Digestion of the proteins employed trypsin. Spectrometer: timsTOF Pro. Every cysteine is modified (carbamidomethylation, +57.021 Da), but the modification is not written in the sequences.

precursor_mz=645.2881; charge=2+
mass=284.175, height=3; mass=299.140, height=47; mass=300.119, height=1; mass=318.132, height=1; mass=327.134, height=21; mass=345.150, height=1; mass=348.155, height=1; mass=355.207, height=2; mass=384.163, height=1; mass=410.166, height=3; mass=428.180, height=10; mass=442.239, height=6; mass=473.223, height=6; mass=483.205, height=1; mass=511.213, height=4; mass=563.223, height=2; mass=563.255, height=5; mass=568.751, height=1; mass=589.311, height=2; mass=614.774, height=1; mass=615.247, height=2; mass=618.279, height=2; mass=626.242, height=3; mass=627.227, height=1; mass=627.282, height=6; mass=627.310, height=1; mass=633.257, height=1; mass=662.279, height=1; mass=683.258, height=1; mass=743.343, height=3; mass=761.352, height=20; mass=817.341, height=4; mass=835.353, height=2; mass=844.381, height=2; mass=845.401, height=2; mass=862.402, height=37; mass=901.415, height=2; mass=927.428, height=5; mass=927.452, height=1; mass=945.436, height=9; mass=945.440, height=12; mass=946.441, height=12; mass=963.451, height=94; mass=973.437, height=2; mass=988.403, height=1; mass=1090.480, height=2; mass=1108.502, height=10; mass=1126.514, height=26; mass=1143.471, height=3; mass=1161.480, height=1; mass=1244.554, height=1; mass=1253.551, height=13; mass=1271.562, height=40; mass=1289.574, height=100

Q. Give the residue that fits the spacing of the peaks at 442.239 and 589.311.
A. Difference 147.072, in line with phenylalanine (F) (residue mass 147.068).

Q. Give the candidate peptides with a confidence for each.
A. {"YYTTDGFSAHK": "99%"}

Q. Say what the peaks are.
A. y3 +AHK 355.207, y4 +S 442.239, y5 +F 589.311, y7 +DG 761.352, y8 +T 862.402, y9 +T 963.451, y10 +Y 1126.514, b2 +YY 327.134, b3 +T 428.180, b10 1143.471, y7-H2O 743.343, y9-H2O 945.440, y9-H2O++ 473.223, y10-H2O 1108.502, b3-H2O 410.166, b4-H2O 511.213, b5-H2O 626.242, b6-H2O 683.258, b9-H2O 988.403, a2 299.140, p 1289.574, y9-H2O isotope 946.441

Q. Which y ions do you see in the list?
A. y3, y4, y5, y7, y8, y9 and y10.

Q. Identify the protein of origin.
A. Vitamin B12 receptor (CCNA_01826, A0A0H3C7I0), residues 210 to 220.